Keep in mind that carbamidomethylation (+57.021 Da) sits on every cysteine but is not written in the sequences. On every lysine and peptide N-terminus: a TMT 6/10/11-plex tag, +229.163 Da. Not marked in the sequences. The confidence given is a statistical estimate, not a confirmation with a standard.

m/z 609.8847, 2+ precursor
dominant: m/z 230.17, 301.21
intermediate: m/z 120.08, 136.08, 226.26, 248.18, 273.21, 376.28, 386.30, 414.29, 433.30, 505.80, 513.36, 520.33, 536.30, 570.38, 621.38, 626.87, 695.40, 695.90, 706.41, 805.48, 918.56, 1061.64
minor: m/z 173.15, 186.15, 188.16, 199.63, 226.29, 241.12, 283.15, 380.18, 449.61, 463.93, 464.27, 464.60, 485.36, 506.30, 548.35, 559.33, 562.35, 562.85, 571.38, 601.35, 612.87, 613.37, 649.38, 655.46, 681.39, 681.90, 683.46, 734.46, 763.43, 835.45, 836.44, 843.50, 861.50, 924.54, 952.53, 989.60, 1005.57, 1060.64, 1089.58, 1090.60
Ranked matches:
1. ALVGLCK | 99%
Mass error: -1.9 ppm | Source protein: Protein unc-45 homolog A (UNC45A, Q9H3U1) | Protein positions: 498-504 | Organism: Homo sapiens | Measured neutral mass: 1217.755 Da
Annotated peaks: 230.17 cleaved tag, 273.21 a1, 301.21 b1, 376.28 y1, 386.30 a2, 414.29 b2, 485.36 a3, 513.36 b3, 536.30 y2, 570.38 b4, 649.38 y3, 655.46 a5, 683.46 b5, 706.41 y4, 805.48 y5, 843.50 b6, 918.56 y6

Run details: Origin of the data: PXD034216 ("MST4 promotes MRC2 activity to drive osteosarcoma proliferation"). The sample originates from Homo sapiens. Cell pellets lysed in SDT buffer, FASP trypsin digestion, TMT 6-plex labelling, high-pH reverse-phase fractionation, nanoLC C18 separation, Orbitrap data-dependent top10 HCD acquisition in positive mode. Recorded for this sample: strain: SaOS-2; material: osteosarcoma cells; tmt mix: MST4 overexpression and empty vector control, three replicates each. The protease here was trypsin. Note that the data were acquired on Orbitrap Fusion with HCD fragmentation.